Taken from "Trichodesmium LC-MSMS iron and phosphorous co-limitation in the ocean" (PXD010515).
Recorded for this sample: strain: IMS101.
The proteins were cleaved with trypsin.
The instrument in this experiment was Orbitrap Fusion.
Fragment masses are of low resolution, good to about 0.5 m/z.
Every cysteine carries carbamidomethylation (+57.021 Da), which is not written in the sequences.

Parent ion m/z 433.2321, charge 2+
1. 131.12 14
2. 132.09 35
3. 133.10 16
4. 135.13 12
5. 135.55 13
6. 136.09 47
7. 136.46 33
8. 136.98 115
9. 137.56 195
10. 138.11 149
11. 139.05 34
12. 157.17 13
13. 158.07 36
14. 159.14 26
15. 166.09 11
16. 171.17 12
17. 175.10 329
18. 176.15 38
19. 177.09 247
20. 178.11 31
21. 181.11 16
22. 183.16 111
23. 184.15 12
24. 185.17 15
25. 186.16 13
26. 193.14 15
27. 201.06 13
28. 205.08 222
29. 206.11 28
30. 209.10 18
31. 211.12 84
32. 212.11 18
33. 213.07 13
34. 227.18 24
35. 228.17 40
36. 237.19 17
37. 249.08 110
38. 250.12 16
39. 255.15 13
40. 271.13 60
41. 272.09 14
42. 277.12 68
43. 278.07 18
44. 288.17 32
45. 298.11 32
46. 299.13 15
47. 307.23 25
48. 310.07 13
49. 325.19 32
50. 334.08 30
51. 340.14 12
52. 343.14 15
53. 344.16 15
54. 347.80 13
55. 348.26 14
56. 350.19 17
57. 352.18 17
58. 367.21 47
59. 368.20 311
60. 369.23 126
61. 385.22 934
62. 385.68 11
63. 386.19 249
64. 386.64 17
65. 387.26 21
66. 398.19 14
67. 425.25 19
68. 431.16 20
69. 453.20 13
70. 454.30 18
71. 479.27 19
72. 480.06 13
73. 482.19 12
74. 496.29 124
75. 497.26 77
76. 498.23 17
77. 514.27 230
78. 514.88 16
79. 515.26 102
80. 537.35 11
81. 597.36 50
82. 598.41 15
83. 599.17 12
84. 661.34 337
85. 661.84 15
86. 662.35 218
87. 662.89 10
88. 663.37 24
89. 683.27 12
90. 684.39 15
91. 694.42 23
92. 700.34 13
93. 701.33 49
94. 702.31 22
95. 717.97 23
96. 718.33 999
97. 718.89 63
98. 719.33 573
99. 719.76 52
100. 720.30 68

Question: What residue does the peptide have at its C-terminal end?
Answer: R = arginine.

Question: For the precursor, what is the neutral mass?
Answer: 864.450 Da, obtained as 2 × (m/z − 1.00728).

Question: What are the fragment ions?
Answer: 175.10 [y1 +R], 288.17 [y2 +I], 385.22 [y3 +P], 514.27 [y4 +E], 661.34 [y5 +F], 718.33 [y6 +G], 205.08 [b2 +FG], 158.07 [y1-NH3], 271.13 [y2-NH3], 367.21 [y3-H2O], 368.20 [y3-NH3], 496.29 [y4-H2O], 701.33 [y6-NH3], 334.08 [b3-H2O], 177.09 [a2], 702.31 [y6-NH3 M+1]

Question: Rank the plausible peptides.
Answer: FGFEPIR (high)

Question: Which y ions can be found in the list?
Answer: y1, y2, y3, y4, y5 and y6.